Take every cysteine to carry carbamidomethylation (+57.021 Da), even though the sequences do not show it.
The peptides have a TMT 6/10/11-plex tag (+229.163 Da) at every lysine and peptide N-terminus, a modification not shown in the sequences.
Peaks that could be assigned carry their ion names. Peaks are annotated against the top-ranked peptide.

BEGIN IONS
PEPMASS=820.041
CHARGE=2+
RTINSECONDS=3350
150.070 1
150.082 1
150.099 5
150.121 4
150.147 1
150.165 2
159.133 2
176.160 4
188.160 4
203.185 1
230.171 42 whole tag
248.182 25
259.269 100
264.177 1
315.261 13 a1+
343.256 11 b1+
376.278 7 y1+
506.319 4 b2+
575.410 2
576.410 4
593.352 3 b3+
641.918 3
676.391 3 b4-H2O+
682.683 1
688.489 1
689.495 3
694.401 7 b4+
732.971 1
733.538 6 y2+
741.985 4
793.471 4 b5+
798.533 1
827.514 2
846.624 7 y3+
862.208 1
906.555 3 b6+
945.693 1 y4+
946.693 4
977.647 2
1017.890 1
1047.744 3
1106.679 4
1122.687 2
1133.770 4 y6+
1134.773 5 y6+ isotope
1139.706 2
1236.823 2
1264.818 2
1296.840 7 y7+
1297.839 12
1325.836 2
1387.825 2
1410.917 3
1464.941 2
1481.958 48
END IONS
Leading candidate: IYSTVLKK, 99%
Modified residues: only the fixed ones
Backbone bonds with an ion: 7 of 7
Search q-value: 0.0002
Source protein: CTP synthase (pyrG, P13242)
Location: 94-101
Species: Bacillus subtilis
Neutral mass: 1638.067 Da
Order not shown by the fragments: none

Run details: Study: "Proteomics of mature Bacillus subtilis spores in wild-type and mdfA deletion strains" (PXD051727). Source organism: Bacillus subtilis PY79. Experimental condition: strain: PY79; material: mature spores; extract: high pH reversed-phase peptide fraction; fraction: 8. Protease used: trypsin. Measurements were performed with Orbitrap Fusion as the instrument.